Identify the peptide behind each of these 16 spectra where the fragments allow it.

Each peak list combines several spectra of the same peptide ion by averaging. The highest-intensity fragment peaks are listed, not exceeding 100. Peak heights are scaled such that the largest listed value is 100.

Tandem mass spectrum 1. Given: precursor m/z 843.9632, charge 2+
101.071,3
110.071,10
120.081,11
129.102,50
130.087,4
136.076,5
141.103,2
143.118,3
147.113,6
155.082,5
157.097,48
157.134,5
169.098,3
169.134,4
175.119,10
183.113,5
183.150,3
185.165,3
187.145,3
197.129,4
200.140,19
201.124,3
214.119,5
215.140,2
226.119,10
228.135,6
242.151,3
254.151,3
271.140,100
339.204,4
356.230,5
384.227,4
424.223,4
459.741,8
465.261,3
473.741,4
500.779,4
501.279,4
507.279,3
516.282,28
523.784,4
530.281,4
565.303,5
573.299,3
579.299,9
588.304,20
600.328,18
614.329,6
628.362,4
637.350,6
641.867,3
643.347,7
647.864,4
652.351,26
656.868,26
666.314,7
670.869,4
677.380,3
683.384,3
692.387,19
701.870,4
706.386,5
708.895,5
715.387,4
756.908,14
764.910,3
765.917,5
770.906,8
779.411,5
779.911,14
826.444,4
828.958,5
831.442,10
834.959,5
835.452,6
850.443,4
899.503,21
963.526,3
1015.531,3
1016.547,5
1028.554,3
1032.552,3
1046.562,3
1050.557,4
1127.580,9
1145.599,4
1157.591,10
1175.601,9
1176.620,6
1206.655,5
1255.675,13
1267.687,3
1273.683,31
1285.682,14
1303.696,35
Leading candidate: GVNLPGVSIALPALAEK and a potassium ion in place of a proton (+37.956 Da), position not fixed by the fragments
Certainty: 0.99
Ions assigned:
147.113: y1
666.314: y6
779.411: y7
850.443: y8
963.526: y9
1050.557: y10
1206.655: y12
1303.696: y13
652.351: y13++
708.895: y14++
765.917: y15++
157.097: b2
271.140: b3
384.227: b4
130.087: y1-NH3
1032.552: y10-H2O
1285.682: y13-H2O
643.347: y13-H2O++
756.908: y15-H2O++
706.386: b8-H2O
129.102: a2
356.230: a4
834.959: parent-H2O++
835.452: parent-NH3++
141.103: internal PA-CO
155.082: internal PG
169.098: internal PA
183.113: internal SI-H2O
200.140: internal NL-CO
201.124: internal SI
214.119: internal VN
228.135: internal NL
254.151: internal PGV

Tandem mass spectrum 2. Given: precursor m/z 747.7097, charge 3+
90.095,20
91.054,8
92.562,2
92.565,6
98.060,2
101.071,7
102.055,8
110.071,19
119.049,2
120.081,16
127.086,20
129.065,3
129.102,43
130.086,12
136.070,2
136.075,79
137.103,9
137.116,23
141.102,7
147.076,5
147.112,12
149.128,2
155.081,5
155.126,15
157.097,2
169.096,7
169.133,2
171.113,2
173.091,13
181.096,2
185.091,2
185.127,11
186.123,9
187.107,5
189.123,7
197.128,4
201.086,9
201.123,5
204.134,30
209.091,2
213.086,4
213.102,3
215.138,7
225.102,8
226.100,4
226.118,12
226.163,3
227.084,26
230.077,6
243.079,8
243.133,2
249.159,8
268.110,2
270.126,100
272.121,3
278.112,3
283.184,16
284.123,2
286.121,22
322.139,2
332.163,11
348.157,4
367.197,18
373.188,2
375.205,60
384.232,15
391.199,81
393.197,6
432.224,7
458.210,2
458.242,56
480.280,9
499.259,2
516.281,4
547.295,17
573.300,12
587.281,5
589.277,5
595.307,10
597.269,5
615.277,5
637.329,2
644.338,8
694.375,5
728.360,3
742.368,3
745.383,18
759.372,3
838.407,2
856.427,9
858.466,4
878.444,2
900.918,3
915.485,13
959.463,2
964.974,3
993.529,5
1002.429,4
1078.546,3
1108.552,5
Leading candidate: GTANAAEIYNKDGNKVDLYGK
Certainty: 0.99
Elemental formula: C97H153N27O34
Bond coverage: 11 of 20
Ions assigned:
147.112: y1
204.134: y2
367.197: y3
480.280: y4
595.307: y5
694.375: y6
993.529: y9
1108.552: y10
878.444: y15++
615.277: b7
728.360: b8
129.102: y1-H2O
130.086: y1-NH3
186.123: y2-H2O
187.107: y2-NH3
587.281: a7
102.055: immonium E
136.075: immonium Y

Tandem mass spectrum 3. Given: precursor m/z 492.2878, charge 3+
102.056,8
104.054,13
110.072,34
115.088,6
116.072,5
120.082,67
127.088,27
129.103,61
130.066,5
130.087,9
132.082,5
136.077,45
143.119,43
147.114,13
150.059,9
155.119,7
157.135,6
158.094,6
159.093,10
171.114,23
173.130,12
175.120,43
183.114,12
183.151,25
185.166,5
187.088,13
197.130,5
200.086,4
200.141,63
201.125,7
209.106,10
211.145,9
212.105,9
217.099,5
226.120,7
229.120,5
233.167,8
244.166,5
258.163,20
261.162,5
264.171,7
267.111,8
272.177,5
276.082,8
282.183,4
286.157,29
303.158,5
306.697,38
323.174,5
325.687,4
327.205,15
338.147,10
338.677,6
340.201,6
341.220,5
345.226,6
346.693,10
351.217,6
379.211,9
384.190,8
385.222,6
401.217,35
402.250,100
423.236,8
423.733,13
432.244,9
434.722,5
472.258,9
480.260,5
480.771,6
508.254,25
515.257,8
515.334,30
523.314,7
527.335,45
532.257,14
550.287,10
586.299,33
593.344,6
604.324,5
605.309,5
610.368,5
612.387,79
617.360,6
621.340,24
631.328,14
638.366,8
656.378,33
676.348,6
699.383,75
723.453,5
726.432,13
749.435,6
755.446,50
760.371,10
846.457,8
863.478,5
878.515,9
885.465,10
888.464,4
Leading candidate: GLAHEIKNPLGGLR
Certainty: 0.99
Elemental formula: C65H111N21O18
Bond coverage: 11 of 13
Ions assigned:
175.120: y1
345.226: y3
402.250: y4
515.334: y5
612.387: y6
306.697: y6++
726.432: y7
617.360: y11++
171.114: b2
379.211: b4
508.254: b5
621.340: b6
749.435: b7
863.478: b8
432.244: b8++
480.771: b9++
158.094: y1-NH3
385.222: y4-NH3
846.457: b8-NH3
423.236: b8-H2O++
423.733: b8-NH3++
472.258: b9-NH3++
143.119: a2
351.217: a4
480.260: a5
593.344: a6
338.147: internal AHE
340.201: internal KNP
341.220: internal LGGL
102.056: immonium E
110.072: immonium H

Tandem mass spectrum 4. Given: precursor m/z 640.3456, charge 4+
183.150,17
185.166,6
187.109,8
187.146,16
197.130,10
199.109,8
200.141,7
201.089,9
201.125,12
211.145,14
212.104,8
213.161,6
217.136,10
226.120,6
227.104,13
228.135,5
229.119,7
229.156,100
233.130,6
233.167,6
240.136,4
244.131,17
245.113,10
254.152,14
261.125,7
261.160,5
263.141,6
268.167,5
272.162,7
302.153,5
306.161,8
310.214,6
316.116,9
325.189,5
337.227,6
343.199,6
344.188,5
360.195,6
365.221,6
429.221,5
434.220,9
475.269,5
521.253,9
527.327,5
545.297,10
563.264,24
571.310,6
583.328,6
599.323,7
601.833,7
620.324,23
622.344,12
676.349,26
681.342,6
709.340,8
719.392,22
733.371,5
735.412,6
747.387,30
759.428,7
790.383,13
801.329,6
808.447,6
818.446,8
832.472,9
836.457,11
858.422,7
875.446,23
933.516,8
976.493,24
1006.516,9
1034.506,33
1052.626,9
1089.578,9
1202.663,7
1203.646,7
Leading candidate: GTLADILKAAGATTANITQAIEQMR
Certainty: 0.99
Elemental formula: C108H188N32O37S
Bond coverage: 11 of 24
Ions assigned:
306.161: y2
434.220: y3
563.264: y4
676.349: y5
747.387: y6
875.446: y7
976.493: y8
1089.578: y9
545.297: y9++
272.162: b3
343.199: b4
571.310: b6
735.412: b16++
858.422: y7-NH3
429.221: y7-H2O++
254.152: b3-H2O
325.189: b4-H2O
933.516: b20-NH3++

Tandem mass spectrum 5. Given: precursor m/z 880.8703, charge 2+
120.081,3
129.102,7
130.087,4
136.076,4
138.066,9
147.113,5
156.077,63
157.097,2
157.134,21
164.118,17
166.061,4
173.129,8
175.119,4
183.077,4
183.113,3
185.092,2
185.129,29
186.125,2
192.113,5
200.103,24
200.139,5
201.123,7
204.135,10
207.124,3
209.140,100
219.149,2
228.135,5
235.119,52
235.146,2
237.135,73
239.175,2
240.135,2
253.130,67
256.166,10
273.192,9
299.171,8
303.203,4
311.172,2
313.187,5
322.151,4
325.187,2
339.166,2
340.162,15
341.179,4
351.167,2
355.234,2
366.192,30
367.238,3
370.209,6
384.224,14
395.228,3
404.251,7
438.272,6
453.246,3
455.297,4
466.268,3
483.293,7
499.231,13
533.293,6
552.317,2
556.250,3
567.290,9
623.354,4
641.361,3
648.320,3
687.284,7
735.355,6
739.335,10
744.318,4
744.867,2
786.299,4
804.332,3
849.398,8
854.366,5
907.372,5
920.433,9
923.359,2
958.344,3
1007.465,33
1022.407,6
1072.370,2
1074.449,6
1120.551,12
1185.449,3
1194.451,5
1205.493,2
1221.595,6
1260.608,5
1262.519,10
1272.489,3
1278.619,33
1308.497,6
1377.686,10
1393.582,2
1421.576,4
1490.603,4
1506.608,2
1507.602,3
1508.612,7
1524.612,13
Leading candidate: HVFN(deam)GMGYDGDNISPH
Certainty: 0.99
Elemental formula: C76H105N21O26S
Bond coverage: 12 of 15
Ions assigned:
156.077: y1
253.130: y2
340.162: y3
453.246: y4
567.290: y5
739.335: y7
854.366: y8
1074.449: y10
1205.493: y11
1262.519: y12
1524.612: y14
237.135: b2
499.231: b4
556.250: b5
687.284: b6
744.318: b7
907.372: b8
1022.407: b9
1194.451: b11
1308.497: b12
1421.576: b13
1508.612: b14
138.066: y1-H2O
235.119: y2-H2O
322.151: y3-H2O
1506.608: y14-H2O
366.192: b3-H2O
1490.603: b14-H2O
209.140: a2
1393.582: a13
157.097: internal SP-CO
173.129: internal IS-CO
183.113: internal IS-H2O
185.092: internal SP
200.139: internal NI-CO
201.123: internal IS
228.135: internal NI
120.081: immonium F
136.076: immonium Y
1507.602: y14-H2O isotope

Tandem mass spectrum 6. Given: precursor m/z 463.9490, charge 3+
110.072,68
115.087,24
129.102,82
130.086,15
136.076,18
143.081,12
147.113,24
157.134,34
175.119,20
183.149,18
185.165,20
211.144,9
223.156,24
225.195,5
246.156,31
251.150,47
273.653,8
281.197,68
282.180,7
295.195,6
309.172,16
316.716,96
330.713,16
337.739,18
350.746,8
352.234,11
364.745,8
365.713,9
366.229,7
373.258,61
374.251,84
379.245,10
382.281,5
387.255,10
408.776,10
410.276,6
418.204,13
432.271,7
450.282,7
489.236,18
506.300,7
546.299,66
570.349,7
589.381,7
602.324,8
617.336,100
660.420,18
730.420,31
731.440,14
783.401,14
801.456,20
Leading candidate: HLKPIALAGDARK
Certainty: 0.99
Elemental formula: C62H108N20O16
Bond coverage: 8 of 12
Ions assigned:
147.113: y1
374.251: y3
546.299: y5
273.653: y5++
617.336: y6
309.172: y6++
730.420: y7
365.713: y7++
801.456: y8
506.300: y10++
570.349: y11++
251.150: b2
379.245: b3
589.381: b5
295.195: b5++
660.420: b6
330.713: b6++
387.255: b7++
129.102: y1-H2O
130.086: y1-NH3
223.156: a2
183.149: internal PI-CO
211.144: internal PI
282.180: internal PIA
410.276: internal KPIA
110.072: immonium H

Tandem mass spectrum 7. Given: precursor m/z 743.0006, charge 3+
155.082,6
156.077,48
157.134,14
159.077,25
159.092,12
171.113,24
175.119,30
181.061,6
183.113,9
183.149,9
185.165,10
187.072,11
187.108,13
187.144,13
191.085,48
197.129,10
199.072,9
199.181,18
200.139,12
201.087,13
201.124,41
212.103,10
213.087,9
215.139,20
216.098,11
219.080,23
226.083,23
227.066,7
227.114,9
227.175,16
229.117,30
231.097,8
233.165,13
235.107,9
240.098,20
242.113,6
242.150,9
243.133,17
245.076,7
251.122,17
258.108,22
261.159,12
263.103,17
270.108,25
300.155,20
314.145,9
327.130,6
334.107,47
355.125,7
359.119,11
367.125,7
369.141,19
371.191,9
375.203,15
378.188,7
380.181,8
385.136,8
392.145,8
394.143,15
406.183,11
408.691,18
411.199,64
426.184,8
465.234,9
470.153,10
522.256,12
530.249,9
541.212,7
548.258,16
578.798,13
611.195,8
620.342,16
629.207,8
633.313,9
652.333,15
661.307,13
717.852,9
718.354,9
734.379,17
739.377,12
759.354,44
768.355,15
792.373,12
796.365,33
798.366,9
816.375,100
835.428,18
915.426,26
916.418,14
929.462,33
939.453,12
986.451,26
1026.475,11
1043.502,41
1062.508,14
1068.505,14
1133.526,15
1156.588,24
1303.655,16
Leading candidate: GTENEDFMFLNLGPNHPSAH
Certainty: 0.99
Elemental formula: C97H139N27O32S
Bond coverage: 13 of 19
Ions assigned:
156.077: y1
227.114: y2
314.145: y3
411.199: y4
548.258: y5
759.354: y7
380.181: y7++
816.375: y8
408.691: y8++
929.462: y9
465.234: y9++
1043.502: y10
522.256: y10++
1156.588: y11
578.798: y11++
1303.655: y12
652.333: y12++
717.852: y13++
159.077: b2
530.249: y5-H2O
798.366: y8-H2O
1026.475: y10-NH3
270.108: b3-H2O
385.136: b4-NH3
629.207: b6-NH3
359.119: internal NED
375.203: internal FLN
392.145: internal EDF
394.143: internal DFM
406.183: internal GPNH
426.184: internal FMF
541.212: internal DFMF
718.354: y13++ isotope

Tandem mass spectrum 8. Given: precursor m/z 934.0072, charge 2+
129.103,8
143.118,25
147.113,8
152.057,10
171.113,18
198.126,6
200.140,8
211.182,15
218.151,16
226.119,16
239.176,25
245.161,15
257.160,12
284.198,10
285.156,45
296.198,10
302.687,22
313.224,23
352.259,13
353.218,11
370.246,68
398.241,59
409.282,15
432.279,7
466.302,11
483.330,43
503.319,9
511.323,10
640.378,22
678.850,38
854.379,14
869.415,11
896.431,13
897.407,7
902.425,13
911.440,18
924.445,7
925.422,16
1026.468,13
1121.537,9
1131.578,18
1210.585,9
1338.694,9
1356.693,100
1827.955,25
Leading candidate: GILGGIPQSEFQHATIAK
Certainty: 0.99
Elemental formula: C84H135N23O25
Bond coverage: 10 of 17
Ions assigned:
147.113: y1
218.151: y2
432.279: y4
503.319: y5
640.378: y6
1131.578: y10
1356.693: y12
678.850: y12++
171.113: b2
284.198: b3
398.241: b5
511.323: b6
129.103: y1-H2O
200.140: y2-H2O
313.224: y3-H2O
1338.694: y12-H2O
143.118: a2
370.246: a5
483.330: a6
198.126: internal PQ-CO
226.119: internal PQ

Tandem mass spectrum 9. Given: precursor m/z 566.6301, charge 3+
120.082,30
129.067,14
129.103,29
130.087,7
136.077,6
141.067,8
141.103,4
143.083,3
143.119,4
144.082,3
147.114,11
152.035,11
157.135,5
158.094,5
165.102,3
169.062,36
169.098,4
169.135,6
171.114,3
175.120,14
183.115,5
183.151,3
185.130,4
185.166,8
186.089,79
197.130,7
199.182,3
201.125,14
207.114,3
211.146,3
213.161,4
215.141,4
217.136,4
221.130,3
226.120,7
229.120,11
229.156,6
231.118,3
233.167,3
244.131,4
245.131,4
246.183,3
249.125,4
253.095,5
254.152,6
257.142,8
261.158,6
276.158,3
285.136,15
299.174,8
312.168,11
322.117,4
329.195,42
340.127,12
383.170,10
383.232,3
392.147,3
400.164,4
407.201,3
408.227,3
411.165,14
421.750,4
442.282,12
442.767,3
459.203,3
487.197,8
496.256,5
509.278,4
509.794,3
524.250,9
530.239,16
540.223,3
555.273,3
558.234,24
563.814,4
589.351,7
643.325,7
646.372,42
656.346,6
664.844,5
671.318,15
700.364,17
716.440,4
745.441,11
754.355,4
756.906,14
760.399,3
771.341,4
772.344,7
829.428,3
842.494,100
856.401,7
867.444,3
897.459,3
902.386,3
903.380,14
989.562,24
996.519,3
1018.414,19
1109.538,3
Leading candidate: GQIASDHFPVGFIPGR
Certainty: 0.99
Elemental formula: C78H116N22O21
Bond coverage: 12 of 15
Ions assigned:
175.120: y1
329.195: y3
165.102: y3++
442.282: y4
589.351: y5
646.372: y6
745.441: y7
842.494: y8
421.750: y8++
989.562: y9
563.814: y10++
664.844: y12++
700.364: y13++
756.906: y14++
186.089: b2
299.174: b3
856.401: b8
1109.538: b11
555.273: b11++
312.168: y3-NH3
169.062: b2-NH3
158.094: a2
157.135: internal IA-CO
169.135: internal PV-CO
183.151: internal IP-CO
185.130: internal IA
197.130: internal PV
211.146: internal IP
217.136: internal FP-CO
233.167: internal FI-CO
245.131: internal FP
253.095: internal DH
254.152: internal PVG
257.142: internal HF-CO
261.158: internal FI
285.136: internal HF
322.117: internal SDH-H2O
340.127: internal SDH
400.164: internal DHF
411.165: internal ASDH
487.197: internal SDHF
120.082: immonium F

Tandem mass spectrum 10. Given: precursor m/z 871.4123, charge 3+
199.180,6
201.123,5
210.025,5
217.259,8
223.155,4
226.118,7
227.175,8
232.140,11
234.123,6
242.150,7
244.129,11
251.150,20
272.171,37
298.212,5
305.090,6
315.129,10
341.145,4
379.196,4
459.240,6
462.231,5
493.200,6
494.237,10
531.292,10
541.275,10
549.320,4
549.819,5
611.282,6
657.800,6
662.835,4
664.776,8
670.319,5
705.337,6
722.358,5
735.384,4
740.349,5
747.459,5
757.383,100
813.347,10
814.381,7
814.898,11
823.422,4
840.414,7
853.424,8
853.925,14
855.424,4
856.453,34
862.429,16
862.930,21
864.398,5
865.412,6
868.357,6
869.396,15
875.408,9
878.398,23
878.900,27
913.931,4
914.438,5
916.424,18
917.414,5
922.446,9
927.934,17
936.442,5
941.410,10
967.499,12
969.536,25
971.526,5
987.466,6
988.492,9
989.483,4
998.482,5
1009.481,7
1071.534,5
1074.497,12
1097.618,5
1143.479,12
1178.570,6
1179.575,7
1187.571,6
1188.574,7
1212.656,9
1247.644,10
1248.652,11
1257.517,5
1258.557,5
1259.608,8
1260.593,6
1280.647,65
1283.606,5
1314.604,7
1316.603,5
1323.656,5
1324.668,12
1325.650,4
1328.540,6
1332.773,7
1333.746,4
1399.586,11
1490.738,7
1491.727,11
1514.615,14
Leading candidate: GSSDRYFQSDN(deam)AADKLVPEGIEGR
Certainty: 0.90
Elemental formula: C110H170N32O42
Bond coverage: 10 of 23
Ions assigned:
232.140: y2
531.292: y5
757.383: y7
379.196: y7++
856.453: y8
969.536: y9
549.320: y10++
1212.656: y11
735.384: y14++
813.347: b7
941.410: b8
1143.479: b10
878.900: b16++
865.412: parent-H2O+++
549.819: y10++ isotope

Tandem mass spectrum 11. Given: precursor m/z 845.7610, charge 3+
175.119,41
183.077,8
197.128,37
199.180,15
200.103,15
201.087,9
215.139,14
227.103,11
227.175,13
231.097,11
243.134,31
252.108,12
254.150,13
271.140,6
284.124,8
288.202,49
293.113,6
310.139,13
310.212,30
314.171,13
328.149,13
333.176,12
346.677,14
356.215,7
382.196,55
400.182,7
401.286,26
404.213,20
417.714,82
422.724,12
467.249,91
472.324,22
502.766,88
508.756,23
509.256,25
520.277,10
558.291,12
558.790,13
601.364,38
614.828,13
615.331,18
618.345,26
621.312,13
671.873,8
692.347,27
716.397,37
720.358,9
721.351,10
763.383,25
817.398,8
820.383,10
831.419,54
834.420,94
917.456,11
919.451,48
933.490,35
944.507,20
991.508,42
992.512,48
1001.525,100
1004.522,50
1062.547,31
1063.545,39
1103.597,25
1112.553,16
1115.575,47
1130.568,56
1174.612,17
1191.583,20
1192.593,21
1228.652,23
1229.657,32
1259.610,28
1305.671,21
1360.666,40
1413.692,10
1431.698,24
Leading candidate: HNALN(deam)AAAAVAVATEEGIDDEAILR
Certainty: 0.85
Other candidates: HN(deam)ALNAAAAVAVATEEGIDDEAILR (0.15)
Elemental formula: C107H175N31O40
Bond coverage: 14 of 24
Ions assigned for the leading candidate:
175.119: y1
288.202: y2
401.286: y3
472.324: y4
601.364: y5
716.397: y6
831.419: y7
944.507: y8
1001.525: y9
1130.568: y10
1259.610: y11
1360.666: y12
1431.698: y13
252.108: b2
1112.553: y10-H2O
1413.692: y13-H2O
817.398: b9-H2O
314.171: internal EAI

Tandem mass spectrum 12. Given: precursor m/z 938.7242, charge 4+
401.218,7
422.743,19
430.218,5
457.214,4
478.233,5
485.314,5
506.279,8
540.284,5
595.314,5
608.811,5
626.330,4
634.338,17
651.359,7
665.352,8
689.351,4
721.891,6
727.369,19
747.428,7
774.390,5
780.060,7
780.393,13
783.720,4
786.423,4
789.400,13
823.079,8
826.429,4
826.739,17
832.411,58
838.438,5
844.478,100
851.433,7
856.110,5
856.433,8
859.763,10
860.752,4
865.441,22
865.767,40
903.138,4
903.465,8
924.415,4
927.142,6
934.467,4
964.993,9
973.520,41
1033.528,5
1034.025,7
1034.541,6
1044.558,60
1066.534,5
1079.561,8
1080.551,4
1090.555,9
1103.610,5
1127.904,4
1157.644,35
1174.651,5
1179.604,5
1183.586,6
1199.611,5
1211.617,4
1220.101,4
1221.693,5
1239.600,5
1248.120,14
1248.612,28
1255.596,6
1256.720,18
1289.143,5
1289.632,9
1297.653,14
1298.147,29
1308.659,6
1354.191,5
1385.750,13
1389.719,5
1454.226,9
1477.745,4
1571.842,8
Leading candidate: GVSKLEVNHDHLLEELDHN(deam)WEVLAEPIQTVMR
Certainty: 0.85
Other candidates: GVSKLEVN(deam)HDHLLEELDHNWEVLAEPIQTVMR (0.10)
Elemental formula: C165H259N45O53S
Bond coverage: 17 of 31
Ions assigned for the leading candidate:
506.279: y4
634.338: y5
747.428: y6
844.478: y7
422.743: y7++
973.520: y8
1044.558: y9
1157.644: y10
1256.720: y11
1385.750: y12
485.314: b5
1079.561: b10
540.284: b10++
608.811: b11++
665.352: b12++
721.891: b13++
1571.842: b14
786.423: b14++
964.993: b17++
1033.528: b18++
689.351: b18+++
1248.612: b21++
1298.147: b22++
865.767: b22+++
903.465: b23+++
927.142: b24+++
1454.226: y24-H2O++
1199.611: b11-NH3
1239.600: b21-H2O++
1289.143: b22-H2O++
1289.632: b22-NH3++
934.467: parent-NH3++++
1034.025: b18++ isotope
1034.541: b18++ 2nd isotope
1080.551: b10 isotope

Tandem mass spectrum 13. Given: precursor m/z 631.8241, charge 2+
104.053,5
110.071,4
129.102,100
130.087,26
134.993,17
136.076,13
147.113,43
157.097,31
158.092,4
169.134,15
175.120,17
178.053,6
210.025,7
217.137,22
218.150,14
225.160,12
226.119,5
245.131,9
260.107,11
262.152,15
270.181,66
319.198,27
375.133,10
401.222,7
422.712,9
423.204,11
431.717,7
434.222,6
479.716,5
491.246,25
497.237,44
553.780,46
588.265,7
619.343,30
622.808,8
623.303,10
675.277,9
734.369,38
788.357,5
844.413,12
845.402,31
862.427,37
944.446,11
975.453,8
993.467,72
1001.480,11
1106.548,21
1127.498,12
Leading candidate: GVIMQDKGDTAK
Certainty: 0.99
Elemental formula: C52H91N15O19S
Bond coverage: 10 of 11
Ions assigned:
147.113: y1
218.150: y2
319.198: y3
434.222: y4
491.246: y5
619.343: y6
734.369: y7
862.427: y8
431.717: y8++
993.467: y9
497.237: y9++
1106.548: y10
553.780: y10++
157.097: b2
270.181: b3
401.222: b4
944.446: b9
130.087: y1-NH3
844.413: y8-H2O
845.402: y8-NH3
422.712: y8-H2O++
423.204: y8-NH3++
975.453: y9-H2O
129.102: a2
217.137: internal IM-CO
245.131: internal IM
260.107: internal MQ
375.133: internal MQD
104.053: immonium M

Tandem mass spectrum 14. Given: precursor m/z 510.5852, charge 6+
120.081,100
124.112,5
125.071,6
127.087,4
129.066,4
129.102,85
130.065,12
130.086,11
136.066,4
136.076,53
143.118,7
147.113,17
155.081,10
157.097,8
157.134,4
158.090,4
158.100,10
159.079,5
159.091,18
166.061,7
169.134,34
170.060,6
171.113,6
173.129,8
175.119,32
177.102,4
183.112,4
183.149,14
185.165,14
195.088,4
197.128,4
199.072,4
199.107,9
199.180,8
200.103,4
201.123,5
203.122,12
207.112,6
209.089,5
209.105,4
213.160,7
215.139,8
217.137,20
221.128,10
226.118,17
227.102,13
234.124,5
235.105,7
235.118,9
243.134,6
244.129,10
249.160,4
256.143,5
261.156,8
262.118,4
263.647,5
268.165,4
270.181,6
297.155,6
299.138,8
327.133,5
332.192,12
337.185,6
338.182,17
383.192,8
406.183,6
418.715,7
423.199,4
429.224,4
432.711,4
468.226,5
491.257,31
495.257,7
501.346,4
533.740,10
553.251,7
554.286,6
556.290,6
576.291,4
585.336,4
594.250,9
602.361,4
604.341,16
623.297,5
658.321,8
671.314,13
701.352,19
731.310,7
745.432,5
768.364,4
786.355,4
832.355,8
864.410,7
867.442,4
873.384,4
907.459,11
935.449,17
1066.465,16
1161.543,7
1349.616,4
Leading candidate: GVLMVPGHNFFPGLDKPWPHTHQC(cam)MR
Certainty: 0.90
Elemental formula: C139H204N40O33S3
Bond coverage: 7 of 25
Ions assigned:
175.119: y1
594.250: y4
731.310: y5
832.355: y6
1066.465: y8
533.740: y8++
157.097: b2
270.181: b3
158.090: y1-NH3
129.102: a2
268.165: internal PGL
383.192: internal PGLD
406.183: internal PGHN
553.251: internal PGHNF
120.081: immonium F
159.091: immonium W

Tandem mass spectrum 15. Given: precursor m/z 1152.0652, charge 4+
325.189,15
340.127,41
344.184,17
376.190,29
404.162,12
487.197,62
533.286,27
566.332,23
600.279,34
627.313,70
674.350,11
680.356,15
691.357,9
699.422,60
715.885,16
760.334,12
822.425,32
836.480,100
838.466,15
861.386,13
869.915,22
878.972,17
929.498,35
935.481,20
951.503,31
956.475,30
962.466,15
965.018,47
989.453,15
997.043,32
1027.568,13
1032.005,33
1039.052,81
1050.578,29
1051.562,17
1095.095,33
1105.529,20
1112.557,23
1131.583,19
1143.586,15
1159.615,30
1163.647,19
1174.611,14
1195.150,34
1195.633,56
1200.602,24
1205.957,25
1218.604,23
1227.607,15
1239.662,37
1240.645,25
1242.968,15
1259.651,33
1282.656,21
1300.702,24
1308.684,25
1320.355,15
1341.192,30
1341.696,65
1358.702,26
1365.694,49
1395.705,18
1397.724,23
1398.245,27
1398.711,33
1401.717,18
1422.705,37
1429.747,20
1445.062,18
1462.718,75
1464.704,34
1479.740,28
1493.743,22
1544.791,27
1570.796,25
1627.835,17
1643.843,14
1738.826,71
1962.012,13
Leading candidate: GSQMQDLTQPQHIN(deam)TMLYEAELFATLVDEHLVN(deam)HPGLAVSR
Certainty: 0.99
Elemental formula: C201H314N54O66S2
Bond coverage: 27 of 40
Ions assigned:
699.422: y7
836.480: y8
951.503: y9
1050.578: y10
1163.647: y11
1300.702: y12
1429.747: y13
1544.791: y14
1643.843: y15
822.425: y15++
878.972: y16++
929.498: y17++
965.018: y18++
1095.095: y20++
1159.615: y21++
1195.150: y22++
1259.651: y23++
1341.192: y24++
1397.724: y25++
1627.835: y29++
1282.656: y34+++
1320.355: y35+++
1358.702: y36+++
1445.062: y38+++
404.162: b4
760.334: b7
861.386: b8
989.453: b9
1464.704: b13
1195.633: y22++ isotope
1341.696: y24++ isotope
1398.245: y25++ isotope

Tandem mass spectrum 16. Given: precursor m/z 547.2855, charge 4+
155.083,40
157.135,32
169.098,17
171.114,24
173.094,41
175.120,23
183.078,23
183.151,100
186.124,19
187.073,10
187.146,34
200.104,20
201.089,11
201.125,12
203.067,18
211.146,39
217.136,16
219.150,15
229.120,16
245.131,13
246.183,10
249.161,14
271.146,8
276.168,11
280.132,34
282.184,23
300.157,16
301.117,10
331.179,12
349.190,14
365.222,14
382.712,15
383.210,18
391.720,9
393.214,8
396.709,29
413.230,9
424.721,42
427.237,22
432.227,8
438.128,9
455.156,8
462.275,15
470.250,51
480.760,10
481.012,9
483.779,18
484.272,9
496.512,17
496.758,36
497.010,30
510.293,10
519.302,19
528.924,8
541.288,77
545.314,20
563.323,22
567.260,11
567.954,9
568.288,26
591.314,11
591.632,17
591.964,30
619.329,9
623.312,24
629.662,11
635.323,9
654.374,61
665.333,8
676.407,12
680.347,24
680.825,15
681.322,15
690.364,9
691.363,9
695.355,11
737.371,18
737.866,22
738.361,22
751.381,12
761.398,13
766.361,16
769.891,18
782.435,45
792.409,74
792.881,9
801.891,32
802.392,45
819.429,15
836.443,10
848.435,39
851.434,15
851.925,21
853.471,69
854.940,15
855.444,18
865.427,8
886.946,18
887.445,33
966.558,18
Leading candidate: GKYITIEN(deam)NDALAQLAGHTR
Certainty: 0.50
Other candidates: GKYITIENN(deam)DALAQLAGHTR (0.45)
Ions assigned for the leading candidate:
175.120: y1
276.168: y2
413.230: y3
470.250: y4
541.288: y5
271.146: y5++
654.374: y6
782.435: y7
391.720: y7++
853.471: y8
427.237: y8++
966.558: y9
483.779: y9++
519.302: y10++
186.124: b2
349.190: b3
462.275: b4
563.323: b5
676.407: b6
382.712: y7-H2O++
383.210: y7-NH3++
836.443: y8-NH3
510.293: y10-H2O++
169.098: b2-NH3
331.179: b3-H2O
545.314: b5-H2O
300.157: internal DAL
301.117: internal NDA

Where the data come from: Species of origin: Escherichia coli. The peptide ions were fragmented by HCD.